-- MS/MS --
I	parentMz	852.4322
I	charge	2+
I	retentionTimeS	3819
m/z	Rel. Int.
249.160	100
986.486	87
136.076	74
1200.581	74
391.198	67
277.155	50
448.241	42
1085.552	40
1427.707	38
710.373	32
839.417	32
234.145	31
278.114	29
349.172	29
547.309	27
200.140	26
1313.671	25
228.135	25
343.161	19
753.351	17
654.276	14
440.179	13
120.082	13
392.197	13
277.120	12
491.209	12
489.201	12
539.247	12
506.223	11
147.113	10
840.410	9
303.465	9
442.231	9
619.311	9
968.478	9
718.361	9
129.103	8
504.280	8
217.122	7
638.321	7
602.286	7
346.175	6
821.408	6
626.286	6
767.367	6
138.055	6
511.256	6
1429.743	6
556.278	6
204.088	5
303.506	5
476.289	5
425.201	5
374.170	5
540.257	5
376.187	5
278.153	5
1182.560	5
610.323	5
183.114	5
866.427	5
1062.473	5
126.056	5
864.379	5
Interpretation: LYNLDVFEYVVDSK [99%]
PTMs: none; Molecular formula: C80H118N16O25; Theoretical neutral mass: 1702.8454 Da; Matched intensity: 82%; Bonds covered: 12 of 13; Species: Drosophila melanogaster; Order not shown by the fragments: L1-Y2
Peak labels:
imm. F	120.082
y1-H2O	129.103
imm. Y	136.076
y1	147.113
internal NL-CO	200.140
internal NL	228.135
y2	234.145
a2	249.160
internal FE	277.120
b2	277.155
internal YN	278.114
internal NLD	343.161
y3	349.172
b3-NH3	374.170
internal VFE	376.187
b3	391.198
internal FEY	440.179
internal NLDV	442.231
y4	448.241
a4	476.289
b4	504.280
internal YNLD	506.223
y5	547.309
b5-NH3	602.286
b5	619.311
y6	710.373
y7-H2O	821.408
y7	839.417
y8-H2O	968.478
y8	986.486
y9	1085.552
y10-H2O	1182.560
y10	1200.581
y11	1313.671
y12	1427.707

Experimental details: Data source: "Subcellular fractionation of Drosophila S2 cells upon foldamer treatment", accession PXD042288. Species sampled: Drosophila melanogaster. The sample: material: cultured cells; medium: Schneider's Drosophila medium; time: 48 h. Enzymatic digestion was performed using trypsin. MS/MS on Q Exactive HF, fragmentation by HCD.